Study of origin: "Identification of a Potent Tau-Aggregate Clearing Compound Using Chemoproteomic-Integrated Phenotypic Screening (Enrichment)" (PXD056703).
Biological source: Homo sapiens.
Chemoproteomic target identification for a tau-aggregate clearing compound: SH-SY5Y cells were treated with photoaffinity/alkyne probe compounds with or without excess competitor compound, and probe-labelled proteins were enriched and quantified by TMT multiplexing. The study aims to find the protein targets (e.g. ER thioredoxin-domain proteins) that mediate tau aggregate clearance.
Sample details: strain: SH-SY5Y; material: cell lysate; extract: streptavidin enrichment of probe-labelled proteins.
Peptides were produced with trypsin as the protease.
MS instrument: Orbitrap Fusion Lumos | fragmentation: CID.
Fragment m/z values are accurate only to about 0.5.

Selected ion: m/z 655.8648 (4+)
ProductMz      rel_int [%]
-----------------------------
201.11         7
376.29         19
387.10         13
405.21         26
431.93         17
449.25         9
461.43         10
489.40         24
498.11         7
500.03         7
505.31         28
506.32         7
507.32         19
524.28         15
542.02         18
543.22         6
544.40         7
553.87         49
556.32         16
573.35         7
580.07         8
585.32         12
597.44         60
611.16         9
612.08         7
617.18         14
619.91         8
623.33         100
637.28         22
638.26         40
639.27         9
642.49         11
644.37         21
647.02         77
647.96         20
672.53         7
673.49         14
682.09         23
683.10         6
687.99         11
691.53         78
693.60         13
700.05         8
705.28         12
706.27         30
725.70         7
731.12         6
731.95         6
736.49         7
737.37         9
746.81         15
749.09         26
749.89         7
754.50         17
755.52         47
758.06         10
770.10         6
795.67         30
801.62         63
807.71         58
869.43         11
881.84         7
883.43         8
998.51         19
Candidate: TVLDLIVEDLQSTSEDK[+229.1629]EK[+229.1629], 0.99
Formula: C108[13C]8H196N24[15N]2O41
Calculated mass: 2619.4260 Da
Cleavages seen: 12 of 18
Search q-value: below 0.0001
Protein match: Protein virilizer homolog (VIRMA, Q69YN4)
Location: 1198-1216
Measured neutral mass: 2619.430 Da
Residues whose order the peaks leave open: T1-V2, L3-V7, S12-T13
Peak labels: y1 376.29; y2 505.31; y3 2+ 431.93; y4 2+ 489.40; y5 2+ 553.87; y6 2+ 597.44; y8 2+ 691.53; y9 2+ 755.52; y11 2+ 869.43; y12 3+ 623.33; y17 3+ 807.71; b2 201.11; b7 754.50; b8 883.43; b9 998.51; b10 2+ 556.32; b14 2+ 758.06; b5-H2O 524.28; b7-H2O 736.49; b14-H2O 2+ 749.09; y2 13C 506.32